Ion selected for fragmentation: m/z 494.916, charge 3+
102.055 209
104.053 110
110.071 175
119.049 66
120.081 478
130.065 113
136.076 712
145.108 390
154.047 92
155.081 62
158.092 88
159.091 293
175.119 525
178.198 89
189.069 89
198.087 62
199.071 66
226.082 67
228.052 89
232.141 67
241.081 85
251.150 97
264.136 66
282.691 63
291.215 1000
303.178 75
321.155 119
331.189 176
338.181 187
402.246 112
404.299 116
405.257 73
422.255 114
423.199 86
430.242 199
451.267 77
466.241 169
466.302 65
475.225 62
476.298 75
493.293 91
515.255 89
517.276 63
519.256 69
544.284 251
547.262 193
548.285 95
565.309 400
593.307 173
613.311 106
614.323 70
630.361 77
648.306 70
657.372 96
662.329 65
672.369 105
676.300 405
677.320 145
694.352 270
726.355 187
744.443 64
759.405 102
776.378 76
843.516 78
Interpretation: (itraq4)-WSEEIENLYR - 99%
Modifications: an iTRAQ 4-plex tag on the N-terminus
Intensity explained: 43%
Protein match: Meiosis-expressed gene 1 protein (Meig1, Q61845)
Residues: 17-26
Observed mass: 1481.726 Da
Residues whose order the peaks leave open: S2-E3
Fragment matches: 102.055 is imm. E, 136.076 is imm. Y, 145.108 is tag ion, 158.092 is y1-17, 159.091 is imm. W, 175.119 is y1, 321.155 is y2-17, 331.189 is b1, 338.181 is y2, 451.267 is y3, 547.262 is b3, 548.285 is y4-17, 565.309 is y4, 648.306 is a4, 676.300 is b4, 677.320 is y5-17, 694.352 is y5

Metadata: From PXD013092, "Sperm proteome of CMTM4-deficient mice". Species of origin: Mus musculus. Enzyme: trypsin. Recorded on Q Exactive.